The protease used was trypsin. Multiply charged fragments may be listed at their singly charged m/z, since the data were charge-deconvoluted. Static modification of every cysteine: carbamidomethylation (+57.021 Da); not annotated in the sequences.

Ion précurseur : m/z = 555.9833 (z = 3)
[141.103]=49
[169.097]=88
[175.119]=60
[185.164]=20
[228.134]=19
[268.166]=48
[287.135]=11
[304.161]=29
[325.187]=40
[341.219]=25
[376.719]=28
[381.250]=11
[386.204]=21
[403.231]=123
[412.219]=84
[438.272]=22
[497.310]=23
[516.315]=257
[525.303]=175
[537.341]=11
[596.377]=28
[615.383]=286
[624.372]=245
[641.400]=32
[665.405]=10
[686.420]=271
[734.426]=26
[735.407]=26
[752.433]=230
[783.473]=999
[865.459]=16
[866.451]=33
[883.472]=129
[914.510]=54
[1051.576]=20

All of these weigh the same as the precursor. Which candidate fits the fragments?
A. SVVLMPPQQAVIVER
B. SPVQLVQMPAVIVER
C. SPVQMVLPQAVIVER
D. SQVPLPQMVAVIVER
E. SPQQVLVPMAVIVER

The peptide is SPVQLVQMPAVIVER (B).

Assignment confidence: high, 99%
Fragment annotation: {"175.119": "y1", "304.161": "y2", "403.231": "y3", "516.315": "y4", "615.383": "y5", "686.420": "y6", "783.473": "y7", "914.510": "y8", "412.219": "b4", "525.303": "b5", "624.372": "b6", "752.433": "b7", "883.472": "b8", "287.135": "y2-NH3", "386.204": "y3-NH3", "734.426": "b7-H2O", "735.407": "b7-NH3", "865.459": "b8-H2O", "866.451": "b8-NH3", "497.310": "a5", "596.377": "a6", "141.103": "internal PA-CO", "169.097": "internal PA", "228.134": "internal VQ", "268.166": "internal PAV", "325.187": "internal PVQ", "341.219": "internal VQL", "381.250": "internal PAVI", "438.272": "internal PVQL", "537.341": "internal PVQLV"}